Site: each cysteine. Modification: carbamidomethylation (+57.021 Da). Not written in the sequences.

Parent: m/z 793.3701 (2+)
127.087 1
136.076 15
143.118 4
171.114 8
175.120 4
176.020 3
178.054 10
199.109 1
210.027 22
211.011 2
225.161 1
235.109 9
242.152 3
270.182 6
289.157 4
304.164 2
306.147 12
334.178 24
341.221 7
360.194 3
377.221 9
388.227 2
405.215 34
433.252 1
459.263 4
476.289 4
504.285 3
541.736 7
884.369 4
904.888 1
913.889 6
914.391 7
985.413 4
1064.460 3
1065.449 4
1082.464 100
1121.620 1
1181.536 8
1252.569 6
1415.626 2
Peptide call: VAYAVPTGAYCEER
Probability: 99%
Molecular formula: C69H104N18O23S
Calculated mass: 1584.7242 Da
Error: +0.9 ppm
Explained intensity: 76%
Bond coverage: 8 of 13
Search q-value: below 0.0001
Order not shown by the fragments: V1-A2, G8-E12
Annotated peaks: {"136.076": "immonium Y", "143.118": "a2", "171.114": "b2", "175.120": "y1", "199.109": "internal-PT", "235.109": "internal-AY", "304.164": "y2", "306.147": "internal-AYA", "334.178": "b3", "377.221": "a4", "405.215": "b4", "476.289": "a5", "504.285": "b5", "541.736": "y9^2", "884.369": "y7", "985.413": "y8", "1064.460": "y9-18", "1065.449": "y9-17", "1082.464": "y9", "1181.536": "y10", "1252.569": "y11", "1415.626": "y12"}

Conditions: Proteins were proteolysed with trypsin. The instrument in this experiment was Q Exactive.